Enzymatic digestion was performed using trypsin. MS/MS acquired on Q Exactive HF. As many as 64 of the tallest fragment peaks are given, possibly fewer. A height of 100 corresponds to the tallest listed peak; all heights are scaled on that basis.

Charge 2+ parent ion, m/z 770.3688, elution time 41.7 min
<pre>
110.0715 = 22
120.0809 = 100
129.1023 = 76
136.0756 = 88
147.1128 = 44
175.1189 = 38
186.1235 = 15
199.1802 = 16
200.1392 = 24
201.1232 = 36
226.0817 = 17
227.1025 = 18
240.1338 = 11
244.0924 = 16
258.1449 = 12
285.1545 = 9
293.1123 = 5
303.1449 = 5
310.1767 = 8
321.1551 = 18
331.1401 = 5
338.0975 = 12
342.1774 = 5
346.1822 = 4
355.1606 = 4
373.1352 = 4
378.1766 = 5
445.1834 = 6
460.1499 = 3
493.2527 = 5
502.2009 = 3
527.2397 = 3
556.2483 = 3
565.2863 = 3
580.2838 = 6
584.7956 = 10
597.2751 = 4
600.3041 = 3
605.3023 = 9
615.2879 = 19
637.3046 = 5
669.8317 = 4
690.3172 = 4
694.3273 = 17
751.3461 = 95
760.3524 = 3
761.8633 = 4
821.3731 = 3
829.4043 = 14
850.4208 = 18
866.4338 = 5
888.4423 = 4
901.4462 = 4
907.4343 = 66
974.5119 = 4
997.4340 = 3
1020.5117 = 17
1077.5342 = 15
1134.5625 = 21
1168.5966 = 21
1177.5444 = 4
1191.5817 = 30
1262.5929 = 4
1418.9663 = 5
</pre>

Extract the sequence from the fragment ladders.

Precursor neutral mass is 1538.723 Da (m/z 770.3688, charge state 2+).

y ladder from the C-terminus, baseline water + proton = 19.018:
y1 175.1189: +156.1011 = R
y? 346.1822: +171.0633 = tentatively G + N, order unknown
y? 493.2527: +147.0705 = F
y? 580.2838: +87.0311 = S
y? 637.3046: +57.0208 = G
y? 694.3273: +57.0227 = G
y? 751.3461: +57.0188 = G
y? 850.4208: +99.0747 = V
y? 907.4343: +57.0135 = G
y? 1020.5117: +113.0774 = L/I
y? 1077.5342: +57.0225 = G
y? 1134.5625: +57.0283 = G
y? 1191.5817: +57.0192 = G
MH+ minus the last y ion: 348.15 = a gap (residues unknown)

So far the sequence reads [348.15]GGGLGVGGGSF[171.0633]R, with masses in place of the unread parts. Read L as L or I.

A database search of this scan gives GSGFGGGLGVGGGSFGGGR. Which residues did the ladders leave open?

348.15 Da is GSGF, whose residues add up to 348.143.
171.0633 Da is GGG, whose residues add up to 171.064.
Calculated mass 1538.723 Da; observed 1538.723 Da.

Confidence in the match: confident
Assignments: [(120.0809, "imm(F)"), (175.1189, "y1"), (285.1545, "internal-GGGL"), (331.1401, "b4-H2O"), (346.1822, "y4"), (445.1834, "b6-H2O"), (493.2527, "y5"), (502.2009, "b7-H2O"), (580.2838, "y6"), (615.2879, "b8-H2O"), (637.3046, "y7"), (669.8317, "y16²⁺"), (690.3172, "b9"), (694.3273, "y8"), (751.3461, "y9"), (761.8633, "parent-NH3²⁺"), (850.4208, "y10"), (907.4343, "y11"), (1020.5117, "y12"), (1077.5342, "y13"), (1134.5625, "y14"), (1191.5817, "y15")]